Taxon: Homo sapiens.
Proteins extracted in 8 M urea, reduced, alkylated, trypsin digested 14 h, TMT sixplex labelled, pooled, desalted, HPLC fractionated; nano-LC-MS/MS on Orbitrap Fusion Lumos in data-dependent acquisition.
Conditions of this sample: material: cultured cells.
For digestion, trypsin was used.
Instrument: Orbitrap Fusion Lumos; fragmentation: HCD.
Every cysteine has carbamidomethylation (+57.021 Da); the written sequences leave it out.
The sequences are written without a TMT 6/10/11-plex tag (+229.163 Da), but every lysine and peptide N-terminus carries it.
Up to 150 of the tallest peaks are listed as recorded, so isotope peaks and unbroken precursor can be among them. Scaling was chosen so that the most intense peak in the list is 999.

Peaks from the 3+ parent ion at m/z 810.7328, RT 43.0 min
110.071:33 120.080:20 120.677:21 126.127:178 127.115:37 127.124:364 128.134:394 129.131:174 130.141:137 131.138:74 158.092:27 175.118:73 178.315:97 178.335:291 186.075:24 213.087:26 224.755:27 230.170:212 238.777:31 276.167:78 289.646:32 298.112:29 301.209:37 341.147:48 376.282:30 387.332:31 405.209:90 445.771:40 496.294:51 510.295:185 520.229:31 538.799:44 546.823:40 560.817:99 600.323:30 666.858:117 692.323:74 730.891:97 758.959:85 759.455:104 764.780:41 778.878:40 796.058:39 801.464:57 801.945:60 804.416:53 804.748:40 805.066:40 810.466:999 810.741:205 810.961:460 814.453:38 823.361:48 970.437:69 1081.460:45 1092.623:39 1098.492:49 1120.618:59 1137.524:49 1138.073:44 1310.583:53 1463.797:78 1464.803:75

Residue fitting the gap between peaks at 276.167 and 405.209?
The match is glutamate (E): gap 129.042, residue mass 129.043.

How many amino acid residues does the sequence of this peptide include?
The peptide has 17 residues.

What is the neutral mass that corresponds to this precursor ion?
First m/z − 1.00728, then × 3: 2429.177 Da.

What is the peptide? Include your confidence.
1. KESSETPDQFMTADETR, secure, 99%

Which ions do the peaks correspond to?
y1 at 175.118, y2 at 276.167, y3 at 405.209, y4 at 520.229, y6 at 692.323, y7 at 823.361, y8 at 970.437, y9 at 1098.492, y11 at 1310.583, b4²⁺ at 445.771, b5²⁺ at 510.295, b6 at 1120.618, b6²⁺ at 560.817, b8²⁺ at 666.858, b9²⁺ at 730.891, b10²⁺ at 804.416, y1-NH3 at 158.092, y9-NH3 at 1081.460, prec-NH3³⁺ at 805.066, int PD at 213.087, int PDQ at 341.147, immonium F at 120.080, intact tag at 230.170, reporter ion at 126.127, reporter ion at 127.124, reporter ion at 128.134, reporter ion at 129.131, reporter ion at 130.141, reporter ion at 131.138

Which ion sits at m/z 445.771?
m/z 445.771 represents b4²⁺, namely the first 4 residues (KESS), charge 2+.

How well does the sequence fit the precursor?
With a calculated m/z of 810.7335, the error comes to -0.8 ppm.

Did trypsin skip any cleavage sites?
Yes: after K1 (1 in all).

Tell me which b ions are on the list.
b4, b5, b6, b8, b9 and b10.